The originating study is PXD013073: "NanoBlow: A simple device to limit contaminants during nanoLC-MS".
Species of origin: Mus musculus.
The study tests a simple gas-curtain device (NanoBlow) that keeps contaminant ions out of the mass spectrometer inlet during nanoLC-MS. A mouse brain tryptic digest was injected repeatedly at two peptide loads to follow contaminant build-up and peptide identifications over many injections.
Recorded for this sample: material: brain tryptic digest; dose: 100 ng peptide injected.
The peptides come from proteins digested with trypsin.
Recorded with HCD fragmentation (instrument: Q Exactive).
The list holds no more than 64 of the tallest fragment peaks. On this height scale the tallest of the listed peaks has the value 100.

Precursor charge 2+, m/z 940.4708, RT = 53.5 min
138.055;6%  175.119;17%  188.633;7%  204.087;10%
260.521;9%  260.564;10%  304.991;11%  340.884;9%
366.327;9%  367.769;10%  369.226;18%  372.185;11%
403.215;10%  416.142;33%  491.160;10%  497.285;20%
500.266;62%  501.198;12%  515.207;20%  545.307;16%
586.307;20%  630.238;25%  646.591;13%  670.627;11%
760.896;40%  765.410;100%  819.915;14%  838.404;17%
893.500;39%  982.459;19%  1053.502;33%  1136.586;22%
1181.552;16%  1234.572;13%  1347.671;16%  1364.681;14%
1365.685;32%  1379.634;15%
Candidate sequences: {"MAQALALQAGSPEDGAPPR": "99%"}
PTMs: none | Taxon: Mus musculus | Measured neutral mass: 1878.927 Da | Order not shown by the fragments: M1-L5, G10-S11, P12-D14, G15-A16
Fragment matches: y1 175.119, y3 369.226, y5 497.285, b6 586.307, y8 838.404, y10 982.459, y11 1053.502, y12 1181.552, y14-18 1347.671, y14 1365.685